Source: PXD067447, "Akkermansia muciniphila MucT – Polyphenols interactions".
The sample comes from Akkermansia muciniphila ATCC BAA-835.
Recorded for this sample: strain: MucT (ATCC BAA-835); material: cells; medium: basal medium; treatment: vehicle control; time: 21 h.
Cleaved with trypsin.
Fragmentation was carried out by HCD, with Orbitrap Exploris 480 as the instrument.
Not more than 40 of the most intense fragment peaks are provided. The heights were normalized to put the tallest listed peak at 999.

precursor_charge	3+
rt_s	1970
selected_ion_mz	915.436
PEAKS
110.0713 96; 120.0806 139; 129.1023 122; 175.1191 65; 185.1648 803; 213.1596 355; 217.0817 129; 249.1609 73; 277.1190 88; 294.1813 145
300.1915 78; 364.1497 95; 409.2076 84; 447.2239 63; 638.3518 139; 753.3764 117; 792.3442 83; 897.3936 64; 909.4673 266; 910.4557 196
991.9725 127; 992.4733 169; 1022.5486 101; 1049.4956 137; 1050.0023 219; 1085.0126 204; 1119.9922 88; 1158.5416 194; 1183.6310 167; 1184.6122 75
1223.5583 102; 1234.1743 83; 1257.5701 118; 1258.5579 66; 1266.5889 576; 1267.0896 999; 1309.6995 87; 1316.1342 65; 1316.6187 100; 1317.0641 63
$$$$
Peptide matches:
1) IVSEFADYEEDHSSLLGVDTKDFK, probability 99%
Modifications: none
Formula: C122H182N28O44
Intensity explained: 81%
Bond coverage: 13 of 23
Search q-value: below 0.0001
Source protein: DUF3313 domain-containing protein (Amuc_2147, B2UPS7)
Protein positions: 191-214
Protein's organism: Akkermansia muciniphila
Order not shown by the fragments: I1-V2, Y8-H12, S13-L15, G17-V18, T20-K21, F23-K24
Ions assigned:
294.1813 y2
409.2076 y3
638.3518 y5
753.3764 y6
909.4673 y8
1022.5486 y9
1309.6995 y12
991.9725 y17^2
1049.4956 y18^2
1085.0126 y19^2
1158.5416 y20^2
1266.5889 y22^2
213.1596 b2
300.1915 b3
129.1023 y1-H2O
1257.5701 y22-H2O^2
185.1648 a2
217.0817 internal-SE
277.1190 internal-EF
364.1497 internal-SEF
110.0713 immonium H
120.0806 immonium F
992.4733 y17^2 13C
1050.0023 y18^2 13C
1267.0896 y22^2 13C